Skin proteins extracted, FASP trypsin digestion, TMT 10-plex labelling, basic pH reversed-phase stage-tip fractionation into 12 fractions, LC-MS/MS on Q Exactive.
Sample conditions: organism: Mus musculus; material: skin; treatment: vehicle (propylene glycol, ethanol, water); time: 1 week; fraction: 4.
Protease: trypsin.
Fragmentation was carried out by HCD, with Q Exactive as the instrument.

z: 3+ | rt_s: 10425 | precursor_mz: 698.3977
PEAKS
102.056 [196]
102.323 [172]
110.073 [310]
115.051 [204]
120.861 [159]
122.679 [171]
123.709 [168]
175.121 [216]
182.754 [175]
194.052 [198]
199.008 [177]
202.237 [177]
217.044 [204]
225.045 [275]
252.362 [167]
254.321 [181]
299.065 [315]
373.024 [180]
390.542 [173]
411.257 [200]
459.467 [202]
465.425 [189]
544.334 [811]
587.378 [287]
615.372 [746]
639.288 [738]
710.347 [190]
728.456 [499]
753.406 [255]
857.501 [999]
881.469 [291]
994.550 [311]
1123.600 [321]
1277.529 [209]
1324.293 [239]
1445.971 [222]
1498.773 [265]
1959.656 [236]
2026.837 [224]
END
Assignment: (tmt)-TVNALEIELQAQHELR
Certainty: 99%
Mods: a TMT 6/10/11-plex tag on the N-terminus
Formula: C88[13C]4H154N25[15N]O29
Theoretical neutral mass: 2092.1480 Da
Share of listed intensity explained: 47%
Bond coverage: 9 of 15
Residues the ladder does not order: T1-N3, A11-L15
Ion assignments: 102.056 -> imm. E, 110.073 -> imm. H, 175.121 -> y1, 544.334 -> b3, 587.378 -> a4, 615.372 -> b4, 728.456 -> b5, 753.406 -> y6, 857.501 -> b6, 881.469 -> y7, 994.550 -> y8, 1123.600 -> y9